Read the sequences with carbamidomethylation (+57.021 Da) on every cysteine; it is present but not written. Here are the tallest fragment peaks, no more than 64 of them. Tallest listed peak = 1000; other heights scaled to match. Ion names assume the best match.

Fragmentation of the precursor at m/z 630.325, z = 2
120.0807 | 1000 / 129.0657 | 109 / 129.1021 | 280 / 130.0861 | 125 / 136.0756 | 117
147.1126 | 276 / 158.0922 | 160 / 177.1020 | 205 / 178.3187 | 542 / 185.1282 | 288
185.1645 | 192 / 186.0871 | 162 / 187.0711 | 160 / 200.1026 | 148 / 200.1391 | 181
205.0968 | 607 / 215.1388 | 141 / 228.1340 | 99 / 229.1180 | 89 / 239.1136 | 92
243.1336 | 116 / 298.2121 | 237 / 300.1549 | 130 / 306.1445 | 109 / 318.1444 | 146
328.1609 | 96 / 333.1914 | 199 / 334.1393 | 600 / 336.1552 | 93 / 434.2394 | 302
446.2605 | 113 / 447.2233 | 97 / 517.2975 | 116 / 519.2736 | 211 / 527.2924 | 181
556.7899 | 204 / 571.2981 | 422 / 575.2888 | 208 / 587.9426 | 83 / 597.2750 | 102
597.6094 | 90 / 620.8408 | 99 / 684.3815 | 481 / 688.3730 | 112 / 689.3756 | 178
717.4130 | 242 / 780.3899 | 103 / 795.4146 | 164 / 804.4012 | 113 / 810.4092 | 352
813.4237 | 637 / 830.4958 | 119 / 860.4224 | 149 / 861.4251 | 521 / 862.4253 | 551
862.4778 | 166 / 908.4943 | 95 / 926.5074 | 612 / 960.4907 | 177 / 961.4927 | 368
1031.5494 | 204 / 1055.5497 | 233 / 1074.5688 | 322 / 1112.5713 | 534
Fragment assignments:
147.1126,y1+
333.1914,y2+
434.2394,y3+
571.2981,y4+
684.3815,y5+
813.4237,y6+
926.5074,y7+
1055.5497,y8+
1112.5713,y9+
556.7899,y9++
205.0968,b2+
334.1393,b3+
447.2233,b4+
129.1021,y1-H2O+
130.0861,y1-NH3+
795.4146,y6-H2O+
908.4943,y7-H2O+
519.2736,y8-H2O++
177.1020,a2+
306.1445,a3+
187.0711,internal GE
215.1388,internal EL-CO
239.1136,internal HT
243.1336,internal EL
300.1549,internal GEL
120.0807,immonium F
Sequence: FGELEIHTWK, almost certain
Chemical formula: C60H86N14O16; Share of listed intensity explained: 52%; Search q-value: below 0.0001; Measured neutral mass: 1258.635 Da; Residues the ladder does not order: none
Likely also present: LALVGDIGGTNAR/2 at m/z 628.85, with b2+ 185.1282, b3+ 298.2121, y6+ 575.2888, y7+ 688.3730, y9+ 860.4224

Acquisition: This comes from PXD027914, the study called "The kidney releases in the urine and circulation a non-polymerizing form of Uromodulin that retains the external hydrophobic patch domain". Peptides were produced with trypsin as the protease. Ions fragmented via HCD.